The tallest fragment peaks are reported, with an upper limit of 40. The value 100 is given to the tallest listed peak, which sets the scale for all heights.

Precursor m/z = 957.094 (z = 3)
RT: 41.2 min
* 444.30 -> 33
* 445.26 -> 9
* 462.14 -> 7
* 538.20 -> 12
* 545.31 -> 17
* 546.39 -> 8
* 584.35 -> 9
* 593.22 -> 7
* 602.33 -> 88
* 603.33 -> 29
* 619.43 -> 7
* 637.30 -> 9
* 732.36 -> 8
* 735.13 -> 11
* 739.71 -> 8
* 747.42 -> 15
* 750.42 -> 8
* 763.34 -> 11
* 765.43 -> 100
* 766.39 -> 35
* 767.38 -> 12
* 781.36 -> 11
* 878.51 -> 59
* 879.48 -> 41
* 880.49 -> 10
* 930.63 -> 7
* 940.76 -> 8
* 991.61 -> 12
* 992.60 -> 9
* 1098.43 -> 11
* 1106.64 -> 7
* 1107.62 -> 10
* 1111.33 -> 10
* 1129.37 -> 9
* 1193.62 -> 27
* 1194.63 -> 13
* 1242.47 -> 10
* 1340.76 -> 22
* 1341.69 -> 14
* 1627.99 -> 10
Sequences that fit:
  TSM[Oxidation]SDGWGGSM[Oxidation]IGTEFSDILYGTPTAR	0.98
Formula: C122H185N31O45S2 | Matched intensity: 82% | Bond coverage: 13 of 26 | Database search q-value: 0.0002 | Observed mass: 2868.260 Da
Peak annotations:
- y7, 765.43
- y6, 602.33
- y8, 878.51
- y8+i, 879.48
- y7+i, 766.39
- y4, 444.30
- y6+i, 603.33
- y11, 1193.62
- y12, 1340.76
- y5, 545.31
- y7-18, 747.42
- y12+i, 1341.69
- y11+i, 1194.63
- y9, 991.61
- b5, 538.20
- b7, 781.36
- b7-18, 763.34
- b12, 1242.47
- b11-18, 1111.33
- y9+i, 992.60
- b11, 1129.37
- y6-18, 584.35
- y4+i, 445.26
- y5+i, 546.39
- y10, 1106.64

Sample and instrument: Conditions of this sample: organism: enrichment culture (Acetobacterium wieringae and Comamonas sp.); material: cells; medium: H2/bicarbonate minimal medium; treatment: no isoprene; time: 10 days. Digestion enzyme: trypsin. Data were collected with HCD fragmentation on Orbitrap Fusion Lumos. Fragment masses are of low resolution, good to about 0.5 m/z.